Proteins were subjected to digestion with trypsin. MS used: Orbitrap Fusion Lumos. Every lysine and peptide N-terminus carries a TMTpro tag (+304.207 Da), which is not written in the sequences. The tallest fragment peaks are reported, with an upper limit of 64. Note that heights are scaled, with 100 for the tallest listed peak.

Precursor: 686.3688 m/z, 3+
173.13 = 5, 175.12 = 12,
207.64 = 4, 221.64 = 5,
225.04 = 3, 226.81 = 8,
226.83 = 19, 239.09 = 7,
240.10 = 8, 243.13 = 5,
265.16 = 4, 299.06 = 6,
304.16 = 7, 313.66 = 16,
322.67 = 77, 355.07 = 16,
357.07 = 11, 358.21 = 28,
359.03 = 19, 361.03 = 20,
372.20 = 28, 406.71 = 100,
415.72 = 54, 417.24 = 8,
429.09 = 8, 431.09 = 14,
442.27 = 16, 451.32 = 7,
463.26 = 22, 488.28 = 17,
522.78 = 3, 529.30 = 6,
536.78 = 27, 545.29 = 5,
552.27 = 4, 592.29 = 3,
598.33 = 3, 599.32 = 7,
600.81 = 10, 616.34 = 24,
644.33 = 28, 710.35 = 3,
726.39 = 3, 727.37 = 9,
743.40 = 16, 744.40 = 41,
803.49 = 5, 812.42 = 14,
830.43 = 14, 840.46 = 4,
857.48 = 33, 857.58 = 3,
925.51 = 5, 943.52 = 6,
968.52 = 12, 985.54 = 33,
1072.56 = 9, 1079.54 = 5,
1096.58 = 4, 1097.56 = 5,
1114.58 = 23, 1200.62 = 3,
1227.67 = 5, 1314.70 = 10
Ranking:
- HSDVSLEQLQQALER 99%
Modifications: only the fixed ones; Error: -1.4 ppm; Intensity explained: 78%; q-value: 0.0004; Precursor neutral mass: 2056.085 Da
Peaks accounted for:
m/z 175.12: y1
m/z 221.64: b1++
m/z 243.13: LE internal
m/z 265.16: b2++
m/z 304.16: y2
m/z 313.66: b3-H2O++
m/z 322.67: b3++
m/z 372.20: b4++
m/z 406.71: b5-H2O++
m/z 415.72: b5++
m/z 417.24: y3
m/z 442.27: b1
m/z 463.26: b6-H2O++
m/z 488.28: y4
m/z 529.30: b2
m/z 536.78: b7++
m/z 592.29: b8-NH3++
m/z 598.33: y5-H2O
m/z 599.32: y5-NH3
m/z 600.81: b8++
m/z 616.34: y5
m/z 644.33: b3
m/z 726.39: y6-H2O
m/z 727.37: y6-NH3
m/z 743.40: b4
m/z 744.40: y6
m/z 812.42: b5-H2O
m/z 830.43: b5
m/z 840.46: y7-NH3
m/z 857.48: y7
m/z 925.51: b6-H2O
m/z 943.52: b6
m/z 968.52: y8-NH3
m/z 985.54: y8
m/z 1072.56: b7
m/z 1096.58: y9-H2O
m/z 1097.56: y9-NH3
m/z 1114.58: y9
m/z 1200.62: b8
m/z 1227.67: y10
m/z 1314.70: y11